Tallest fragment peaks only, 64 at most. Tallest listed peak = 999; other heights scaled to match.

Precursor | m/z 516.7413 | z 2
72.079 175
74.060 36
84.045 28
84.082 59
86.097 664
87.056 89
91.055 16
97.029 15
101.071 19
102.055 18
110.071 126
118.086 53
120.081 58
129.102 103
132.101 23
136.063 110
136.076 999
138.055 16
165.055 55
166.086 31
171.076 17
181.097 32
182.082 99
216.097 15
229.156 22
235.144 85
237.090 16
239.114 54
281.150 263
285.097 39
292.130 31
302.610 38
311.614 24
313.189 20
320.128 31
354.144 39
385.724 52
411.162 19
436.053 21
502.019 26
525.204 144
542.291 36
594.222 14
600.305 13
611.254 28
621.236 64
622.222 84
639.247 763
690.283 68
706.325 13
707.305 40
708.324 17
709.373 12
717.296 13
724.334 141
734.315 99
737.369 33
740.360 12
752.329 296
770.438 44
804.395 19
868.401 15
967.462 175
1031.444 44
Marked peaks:
118.086: y1
281.150: y2
239.114: b2
354.144: b3
411.162: b4
525.204: b5
639.247: b6
320.128: b6²⁺
752.329: b7
621.236: b6-H2O
622.222: b6-NH3
311.614: b6-NH3²⁺
734.315: b7-H2O
611.254: a6
724.334: a7
72.079: immonium V
74.060: immonium T
86.097: immonium L/I
87.056: immonium N
110.071: immonium H
136.076: immonium Y
Candidate: HTDGNNIYV, near certain
PTMs: none; Calculated mass: 1031.4672 Da; Bond coverage: 7 of 8; Protein match: Zinc finger protein 800 (ZNF800, Q2TB10); Organism: Homo sapiens; Observed mass: 1031.468 Da; Order not shown by the fragments: H1-T2

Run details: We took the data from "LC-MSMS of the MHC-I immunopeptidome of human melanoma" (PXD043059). Sample: Homo sapiens. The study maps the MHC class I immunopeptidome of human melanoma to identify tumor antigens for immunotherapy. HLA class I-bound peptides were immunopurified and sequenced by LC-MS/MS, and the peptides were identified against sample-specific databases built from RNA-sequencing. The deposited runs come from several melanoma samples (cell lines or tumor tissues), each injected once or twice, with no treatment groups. Sample conditions: extract: MHC class I immunoprecipitated peptides. No protease was used to prepare these peptides. Instrument used: orbitrap.